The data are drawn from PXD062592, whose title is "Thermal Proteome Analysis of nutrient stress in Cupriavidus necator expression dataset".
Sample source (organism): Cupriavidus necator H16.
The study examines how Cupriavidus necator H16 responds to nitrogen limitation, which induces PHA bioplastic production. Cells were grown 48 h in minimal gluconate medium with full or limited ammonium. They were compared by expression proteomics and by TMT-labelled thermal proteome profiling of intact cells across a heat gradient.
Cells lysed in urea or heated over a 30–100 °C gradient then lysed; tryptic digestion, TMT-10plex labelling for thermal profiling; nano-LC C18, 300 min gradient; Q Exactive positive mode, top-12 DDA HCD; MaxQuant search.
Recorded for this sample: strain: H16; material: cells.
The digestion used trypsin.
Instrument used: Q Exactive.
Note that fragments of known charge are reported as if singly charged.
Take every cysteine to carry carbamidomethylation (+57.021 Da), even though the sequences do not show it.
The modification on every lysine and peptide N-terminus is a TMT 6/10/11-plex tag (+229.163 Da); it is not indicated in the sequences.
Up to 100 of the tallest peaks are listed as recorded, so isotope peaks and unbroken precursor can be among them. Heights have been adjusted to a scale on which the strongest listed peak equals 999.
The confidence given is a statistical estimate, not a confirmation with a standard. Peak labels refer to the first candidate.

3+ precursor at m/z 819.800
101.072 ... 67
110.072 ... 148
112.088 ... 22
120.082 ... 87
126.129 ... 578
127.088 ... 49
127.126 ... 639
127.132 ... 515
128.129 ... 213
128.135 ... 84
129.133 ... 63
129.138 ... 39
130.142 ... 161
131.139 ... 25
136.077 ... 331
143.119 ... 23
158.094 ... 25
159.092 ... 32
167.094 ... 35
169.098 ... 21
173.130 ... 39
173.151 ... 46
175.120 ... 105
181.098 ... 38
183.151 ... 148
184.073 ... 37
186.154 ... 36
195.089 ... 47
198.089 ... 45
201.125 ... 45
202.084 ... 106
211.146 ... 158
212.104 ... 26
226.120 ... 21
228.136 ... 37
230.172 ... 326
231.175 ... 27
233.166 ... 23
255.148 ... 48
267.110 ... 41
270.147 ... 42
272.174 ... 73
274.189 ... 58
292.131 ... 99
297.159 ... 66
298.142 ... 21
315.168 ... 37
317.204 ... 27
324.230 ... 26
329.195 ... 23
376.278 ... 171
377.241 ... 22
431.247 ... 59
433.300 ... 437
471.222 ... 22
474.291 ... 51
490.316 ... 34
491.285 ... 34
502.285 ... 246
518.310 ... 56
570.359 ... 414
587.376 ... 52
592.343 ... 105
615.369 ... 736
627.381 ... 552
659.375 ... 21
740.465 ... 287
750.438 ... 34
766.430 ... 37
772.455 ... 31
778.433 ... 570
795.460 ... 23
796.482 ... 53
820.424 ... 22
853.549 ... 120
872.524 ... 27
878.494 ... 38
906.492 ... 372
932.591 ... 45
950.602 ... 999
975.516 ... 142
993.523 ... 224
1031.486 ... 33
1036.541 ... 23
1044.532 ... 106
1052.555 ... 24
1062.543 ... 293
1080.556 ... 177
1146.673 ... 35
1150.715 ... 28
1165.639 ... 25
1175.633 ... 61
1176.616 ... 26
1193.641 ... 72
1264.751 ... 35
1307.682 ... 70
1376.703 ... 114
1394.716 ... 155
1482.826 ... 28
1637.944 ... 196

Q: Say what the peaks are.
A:
ion	m/z
y(1)	376.28
y(2)	433.30
y(3)	570.36
y(4)	627.38
y(5)	740.47
y(6)	853.55
y(7)	950.60
y(9)	1150.72
b(1)	317.20
b(2)	431.25
b(3)	502.29
b(4)	615.37
b(5)	778.43
b(6)	906.49
b(7)	993.52
b(8)	1080.56
b(9)	1193.64
b(10)	1307.68
b(11)	1394.72
b(7)-H2O	975.52
b(8)-H2O	1062.54
b(9)-H2O	1175.63
b(9)-NH3	1176.62
b(11)-H2O	1376.70
a(3)	474.29
a(4)	587.38
a(5)	750.44
a(6)	878.49
a(8)	1052.56
a(9)	1165.64
internal-GH-CO	167.09
internal-SI-CO	173.13
internal-LP-CO	183.15
internal-NS-H2O	184.07
internal-GH	195.09
internal-SI	201.13
internal-NS	202.08
internal-LP	211.15
internal-IN	228.14
internal-YQ	292.13
internal-SIN-H2O	297.16
internal-SIN	315.17
internal-LPL	324.23
internal-PLLGH	518.31
imm Q	101.07
imm H	110.07
imm Y	136.08
intact tag	230.17
reporter	126.13
reporter	127.13
reporter	127.13
reporter	128.13
reporter	128.14
reporter	129.13
reporter	129.14
reporter	130.14
reporter	131.14
intact tag M+1	231.18

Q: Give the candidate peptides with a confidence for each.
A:
* SNALYQSSINSLPLLGHGK, 0.99

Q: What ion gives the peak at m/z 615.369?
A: The peak at m/z 615.369 is b(4): the first 4 residues (SNAL), charge 1+.

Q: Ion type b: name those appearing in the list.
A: b1, b2, b3, b4, b5, b6, b7, b8, b9, b10 and b11.

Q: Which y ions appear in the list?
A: y1, y2, y3, y4, y5, y6, y7 and y9.

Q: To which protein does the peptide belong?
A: Phosphoribosylaminoimidazole-succinocarboxamide synthase (purC, Q0KE53), residues 2 to 20.